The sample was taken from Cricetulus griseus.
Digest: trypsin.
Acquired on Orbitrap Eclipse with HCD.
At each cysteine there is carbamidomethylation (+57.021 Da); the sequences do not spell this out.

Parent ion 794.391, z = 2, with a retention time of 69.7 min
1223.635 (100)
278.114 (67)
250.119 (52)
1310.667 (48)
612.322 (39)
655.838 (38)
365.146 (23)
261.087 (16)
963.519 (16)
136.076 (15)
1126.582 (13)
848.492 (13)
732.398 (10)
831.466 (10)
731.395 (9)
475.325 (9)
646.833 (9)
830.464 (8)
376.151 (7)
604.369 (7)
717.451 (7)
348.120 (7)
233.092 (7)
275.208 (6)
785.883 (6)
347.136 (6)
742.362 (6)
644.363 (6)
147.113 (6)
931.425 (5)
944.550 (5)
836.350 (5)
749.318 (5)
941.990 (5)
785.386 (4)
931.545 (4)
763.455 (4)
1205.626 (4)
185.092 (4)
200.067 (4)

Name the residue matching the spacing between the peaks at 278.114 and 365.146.
Between the peaks lies a gap of 87.032, matching serine (S), for which the residue mass is 87.032.

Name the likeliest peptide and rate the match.
NYSPYDMLESIKK - almost certain, 99%

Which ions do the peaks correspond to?
147.113 y1; 275.208 y2; 475.325 y4; 604.369 y5; 717.451 y6; 848.492 y7; 963.519 y8; 1126.582 y9; 1223.635 y10; 612.322 y10++; 1310.667 y11; 655.838 y11++; 278.114 b2; 365.146 b3; 831.466 y7-NH3; 1205.626 y10-H2O; 646.833 y11-H2O++; 261.087 b2-NH3; 347.136 b3-H2O; 348.120 b3-NH3; 250.119 a2; 785.386 parent-H2O++; 785.883 parent-NH3++; 185.092 internal-SP; 376.151 internal-PYD; 749.318 internal-PYDMLE; 136.076 imm Y

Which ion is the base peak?
The annotation at m/z 1223.635 is y10, which stands for the last 10 residues (PYDMLESIKK), charge 1+.

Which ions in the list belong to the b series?
b2 and b3.